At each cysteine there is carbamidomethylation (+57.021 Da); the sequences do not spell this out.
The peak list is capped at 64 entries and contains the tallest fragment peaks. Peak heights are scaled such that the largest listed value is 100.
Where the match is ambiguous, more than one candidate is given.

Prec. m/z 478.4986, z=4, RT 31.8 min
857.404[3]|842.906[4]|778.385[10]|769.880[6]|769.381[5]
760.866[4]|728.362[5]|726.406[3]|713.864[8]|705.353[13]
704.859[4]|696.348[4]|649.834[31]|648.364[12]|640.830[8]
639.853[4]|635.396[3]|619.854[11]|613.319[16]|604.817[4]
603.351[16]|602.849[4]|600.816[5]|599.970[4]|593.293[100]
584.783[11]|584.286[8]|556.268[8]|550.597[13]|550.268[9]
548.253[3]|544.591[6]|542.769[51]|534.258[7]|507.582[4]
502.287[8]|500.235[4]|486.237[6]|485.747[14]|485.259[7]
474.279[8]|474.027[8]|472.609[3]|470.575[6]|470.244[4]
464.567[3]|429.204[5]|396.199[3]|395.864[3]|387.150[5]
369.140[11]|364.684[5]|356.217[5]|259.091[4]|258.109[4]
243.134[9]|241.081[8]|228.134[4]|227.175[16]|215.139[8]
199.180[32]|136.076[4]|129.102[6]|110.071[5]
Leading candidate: LLEEQLTNLEHRCQK 0.99
PTMs: only the fixed ones; Molecular formula: C80H135N25O27S; Calculated monoisotopic mass: 1909.9680 Da; Observed mass: 1909.965 Da; Residues whose order the peaks leave open: H11-K15
Explained peaks:
593.293  y9 2+
542.769  y8 2+
199.180  a2
649.834  y10 2+
227.175  b2
613.319  b5
485.747  y7 2+
705.353  y11-NH3 2+
369.140  internal EEQ-H2O
584.783  y9-NH3 2+
778.385  y12 2+
243.134  internal LE
713.864  y11 2+
640.830  y10-H2O 2+
241.081  internal EE-H2O
215.139  internal LT
584.286  y9-H2O 2+
485.259  b4
534.258  y8-NH3 2+
769.880  y12-H2O 2+ isotope
129.102  y1-H2O
364.684  y5 2+
429.204  y6 2+
769.381  y12-H2O 2+
356.217  b3
110.071  immonium H
728.362  y5
387.150  internal EEQ
259.091  internal EE
258.109  internal EQ
842.906  y13 2+
500.235  internal LEEQ
704.859  y11-H2O 2+
228.134  internal NL
599.970  y14 3+
396.199  y9 3+ isotope
857.404  y6
726.406  b6
395.864  y9 3+

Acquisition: The sample: run type: standard. Fragmentation = HCD. The peptides are synthetic standards.